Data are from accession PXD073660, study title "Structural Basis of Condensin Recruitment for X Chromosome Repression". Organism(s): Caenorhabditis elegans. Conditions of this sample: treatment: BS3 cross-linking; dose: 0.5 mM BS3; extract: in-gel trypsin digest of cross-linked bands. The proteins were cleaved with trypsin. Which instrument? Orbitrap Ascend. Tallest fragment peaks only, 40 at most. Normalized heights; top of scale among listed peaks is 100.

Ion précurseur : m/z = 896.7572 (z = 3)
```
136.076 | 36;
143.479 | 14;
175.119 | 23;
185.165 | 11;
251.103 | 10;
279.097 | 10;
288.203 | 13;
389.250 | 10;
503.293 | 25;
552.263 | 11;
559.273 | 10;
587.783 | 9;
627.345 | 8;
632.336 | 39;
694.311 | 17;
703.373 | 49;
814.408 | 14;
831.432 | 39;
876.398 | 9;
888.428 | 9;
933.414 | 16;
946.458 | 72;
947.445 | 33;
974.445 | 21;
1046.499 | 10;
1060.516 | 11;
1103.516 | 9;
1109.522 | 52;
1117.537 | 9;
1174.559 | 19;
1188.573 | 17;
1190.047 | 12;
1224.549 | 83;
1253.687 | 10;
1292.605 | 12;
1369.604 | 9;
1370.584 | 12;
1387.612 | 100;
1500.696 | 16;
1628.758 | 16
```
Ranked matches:
1. VLC[Carbamidomethyl]TEC[Propionamide]IGIGAIYDYDQAENTLR 65%
Annotated peaks: 136.076 imm. Y, 175.119 y1, 185.165 a2, 251.103 int. YD-CO, 279.097 int. YD, 288.203 y2, 389.250 y3, 503.293 y4, 632.336 y5, 694.311 y11^2, 703.373 y6, 814.408 y7-NH3, 831.432 y7, 946.458 y8, 1060.516 b9, 1109.522 y9, 1117.537 b10, 1188.573 b11, 1224.549 y10, 1369.604 y11-H2O, 1370.584 y11-NH3, 1387.612 y11, 1500.696 y12, 1628.758 y14